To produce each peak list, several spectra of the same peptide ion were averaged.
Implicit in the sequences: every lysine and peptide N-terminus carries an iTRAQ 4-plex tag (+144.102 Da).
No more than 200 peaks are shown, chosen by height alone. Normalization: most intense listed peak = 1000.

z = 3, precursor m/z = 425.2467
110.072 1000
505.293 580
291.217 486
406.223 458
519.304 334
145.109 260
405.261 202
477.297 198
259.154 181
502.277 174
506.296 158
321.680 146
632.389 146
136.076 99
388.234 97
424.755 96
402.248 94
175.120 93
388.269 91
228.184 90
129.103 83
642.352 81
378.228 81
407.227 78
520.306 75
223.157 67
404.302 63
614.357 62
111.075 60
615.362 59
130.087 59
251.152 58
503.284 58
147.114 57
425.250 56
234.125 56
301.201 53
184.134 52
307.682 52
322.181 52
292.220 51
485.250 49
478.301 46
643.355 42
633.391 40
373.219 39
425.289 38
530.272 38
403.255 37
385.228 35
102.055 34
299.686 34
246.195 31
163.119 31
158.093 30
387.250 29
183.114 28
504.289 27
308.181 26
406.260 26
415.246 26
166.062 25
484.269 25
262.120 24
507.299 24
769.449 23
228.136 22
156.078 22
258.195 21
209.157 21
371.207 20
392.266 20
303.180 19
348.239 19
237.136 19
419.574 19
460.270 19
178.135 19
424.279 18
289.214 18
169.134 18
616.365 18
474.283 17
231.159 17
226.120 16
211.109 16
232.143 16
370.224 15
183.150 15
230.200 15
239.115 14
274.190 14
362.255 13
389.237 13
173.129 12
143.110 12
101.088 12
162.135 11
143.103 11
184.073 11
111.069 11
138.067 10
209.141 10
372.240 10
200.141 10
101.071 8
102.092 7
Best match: NFVHLNNK (0.99)
Mods: only the fixed ones
Molecular formula: C52[13C]6H92N16[15N]2O14
Monoisotopic mass: 1272.7182 Da
Share of listed intensity explained: 72%
Cleavages seen: 7 of 7
Fragment annotation:
ion	m/z
y1	291.217
y2	405.261
y3	519.304
y4	632.389
y5	769.449
y5++	385.228
b1	259.154
b2	406.223
b3	505.293
b4	642.352
b4++	321.680
y1-NH3	274.190
y2-H2O	387.250
y2-NH3	388.234
y3-NH3	502.277
a1	231.159
a3	477.297
a4	614.357
parent-NH3+++	419.574
parent+++	425.250
internal LN-CO	200.141
internal VH-CO	209.141
internal HL-CO	223.157
internal LN	228.136
internal VH	237.136
internal HL	251.152
imm(H)	110.072
whole tag	145.109
imm(H) isotope	111.075
y1 isotope	292.220
b4++ isotope	322.181
y2-NH3 isotope	389.237
y2 isotope	406.260
b2 isotope	407.227
a3 isotope	478.301
y3-NH3 isotope	503.284
y3-NH3 2nd isotope	504.289
b3 isotope	506.296
b3 2nd isotope	507.299
y3 isotope	520.306
y4 isotope	633.391
b4 isotope	643.355

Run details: Species: Plasmodium falciparum. Fragmented by HCD.